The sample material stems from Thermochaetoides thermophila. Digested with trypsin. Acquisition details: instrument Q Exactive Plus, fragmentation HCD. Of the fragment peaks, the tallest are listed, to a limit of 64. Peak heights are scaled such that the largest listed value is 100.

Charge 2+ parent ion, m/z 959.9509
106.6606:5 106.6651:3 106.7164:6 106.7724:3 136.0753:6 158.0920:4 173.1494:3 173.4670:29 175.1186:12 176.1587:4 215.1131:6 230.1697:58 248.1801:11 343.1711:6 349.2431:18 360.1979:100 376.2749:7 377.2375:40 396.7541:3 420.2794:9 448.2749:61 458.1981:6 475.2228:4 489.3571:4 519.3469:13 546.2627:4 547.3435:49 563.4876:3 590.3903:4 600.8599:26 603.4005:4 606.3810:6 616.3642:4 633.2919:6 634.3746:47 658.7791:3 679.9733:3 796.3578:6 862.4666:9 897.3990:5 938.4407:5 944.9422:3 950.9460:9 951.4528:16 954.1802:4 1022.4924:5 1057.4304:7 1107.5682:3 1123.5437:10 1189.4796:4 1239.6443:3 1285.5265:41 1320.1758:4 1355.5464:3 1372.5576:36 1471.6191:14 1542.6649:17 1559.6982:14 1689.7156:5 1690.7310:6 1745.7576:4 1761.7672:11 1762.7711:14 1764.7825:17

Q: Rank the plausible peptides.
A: [TMT6plex]-FAVSPMC[Carbamidomethyl]TYSADGAGR
Match confidence: high
Next best: n/a

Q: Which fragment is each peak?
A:
136.0753	immonium Y
158.0920	y1-NH3
175.1186	y1
215.1131	y2-NH3
230.1697	whole tag
343.1711	y4-NH3
349.2431	a1
360.1979	y4
377.2375	b1
420.2794	a2
448.2749	b2
458.1981	y5-NH3
475.2228	y5
519.3469	a3
546.2627	y6
547.3435	b3
606.3810	a4
616.3642	b4-H2O
633.2919	y7
634.3746	b4
796.3578	y8
862.4666	b6
897.3990	y9
950.9460	precursor-H2O^2+
951.4528	precursor-H2O^2+ iso1
1022.4924	b7
1057.4304	y10
1123.5437	b8
1285.5265	y12
1355.5464	y13-NH3
1372.5576	y13
1471.6191	y14
1542.6649	y15
1559.6982	b12

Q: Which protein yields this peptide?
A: NADH:flavin oxidoreductase/NADH oxidase N-terminal domain-containing protein (CTHT_0052870, G0SDS9, Chaetomium thermophilum), residues 56 to 71.

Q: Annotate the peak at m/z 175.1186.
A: The ion at m/z 175.1186 is y1, corresponding to the last residue (R), charge 1+.

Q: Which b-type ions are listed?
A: b1, b2, b3, b4, b6, b7, b8 and b12.

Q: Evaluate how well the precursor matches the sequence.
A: Error in ppm: -2.3 (calculated m/z 959.9531).